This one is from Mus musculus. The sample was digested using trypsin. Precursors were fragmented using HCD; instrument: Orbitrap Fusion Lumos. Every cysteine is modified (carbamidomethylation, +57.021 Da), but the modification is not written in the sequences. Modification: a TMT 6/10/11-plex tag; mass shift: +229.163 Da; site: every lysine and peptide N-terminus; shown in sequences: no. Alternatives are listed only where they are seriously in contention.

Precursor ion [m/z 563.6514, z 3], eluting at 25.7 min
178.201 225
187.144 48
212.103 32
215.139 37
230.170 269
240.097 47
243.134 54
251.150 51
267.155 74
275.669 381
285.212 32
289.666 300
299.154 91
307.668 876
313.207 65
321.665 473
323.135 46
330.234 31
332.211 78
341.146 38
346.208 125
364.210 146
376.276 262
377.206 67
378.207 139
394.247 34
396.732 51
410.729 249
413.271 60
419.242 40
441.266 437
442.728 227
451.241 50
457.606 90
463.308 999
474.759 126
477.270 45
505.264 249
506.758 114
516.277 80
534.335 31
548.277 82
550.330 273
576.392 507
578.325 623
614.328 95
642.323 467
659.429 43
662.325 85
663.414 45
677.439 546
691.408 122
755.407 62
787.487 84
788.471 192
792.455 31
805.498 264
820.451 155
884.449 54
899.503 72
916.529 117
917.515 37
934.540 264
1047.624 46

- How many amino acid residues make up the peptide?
  Peptide length = 10 residues.

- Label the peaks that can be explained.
  y1 +K 376.276 | y2 +S 463.308 | y3 +L 576.392 | y4 +T 677.439 | y5 +Q 805.498 | y6 +E 934.540 | y7 +L 1047.624 | b1 +M[Oxidation] 377.206 | b2 +Q 505.264 | b3 +H 642.323 | b3++ 321.665 | b4 +L 755.407 | b4++ 378.207 | b5 +E 884.449 | b5++ 442.728 | b6++ +Q 506.758 | y4-H2O 659.429 | y5-H2O 787.487 | y5-NH3 788.471 | y5-H2O++ 394.247 | y6-H2O 916.529 | y6-NH3 917.515 | b2-CH4SO 441.266 | b3-CH4SO 578.325 | b4-CH4SO 691.408 | b5-CH4SO 820.451 | b7-H2O++ 548.277 | a2 477.270 | a3 614.328 | internal-TL-CO 187.144 | internal-TL 215.139 | internal-LE 243.134 | internal-HL 251.150 | intact tag 230.170

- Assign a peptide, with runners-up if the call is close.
  M[Oxidation]QHLEQTLSK
Certainty: high

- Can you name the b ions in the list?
  b1, b2, b3, b4, b5 and b6.